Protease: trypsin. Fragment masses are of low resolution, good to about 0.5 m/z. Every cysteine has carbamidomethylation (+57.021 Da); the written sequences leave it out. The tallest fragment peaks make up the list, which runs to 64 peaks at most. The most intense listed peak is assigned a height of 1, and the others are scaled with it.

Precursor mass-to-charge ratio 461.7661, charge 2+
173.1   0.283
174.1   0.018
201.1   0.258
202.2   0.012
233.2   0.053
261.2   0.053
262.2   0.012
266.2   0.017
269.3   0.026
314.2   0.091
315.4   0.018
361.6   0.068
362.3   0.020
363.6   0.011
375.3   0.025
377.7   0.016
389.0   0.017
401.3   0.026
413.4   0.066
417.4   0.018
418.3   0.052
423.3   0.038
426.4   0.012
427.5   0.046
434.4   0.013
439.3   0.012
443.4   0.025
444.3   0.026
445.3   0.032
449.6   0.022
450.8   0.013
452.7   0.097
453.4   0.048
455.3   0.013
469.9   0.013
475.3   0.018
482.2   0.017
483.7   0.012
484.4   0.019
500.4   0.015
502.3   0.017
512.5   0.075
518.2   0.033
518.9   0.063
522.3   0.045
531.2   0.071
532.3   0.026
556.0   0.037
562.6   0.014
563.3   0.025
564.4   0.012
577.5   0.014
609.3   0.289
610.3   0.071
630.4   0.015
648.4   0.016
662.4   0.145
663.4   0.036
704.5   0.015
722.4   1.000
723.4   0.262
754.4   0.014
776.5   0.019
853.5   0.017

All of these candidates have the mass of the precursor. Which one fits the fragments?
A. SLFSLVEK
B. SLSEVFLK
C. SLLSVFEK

Candidate C: SLLSVFEK.

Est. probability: 99%
Assignments:
a2: 173.1
b2: 201.1
b3: 314.2
b4: 401.3
y7^2: 418.3
y3: 423.3
parent-H2O^2: 452.7
y4: 522.3
y5: 609.3
y5 M+1: 610.3
y6: 722.4
y6 M+1: 723.4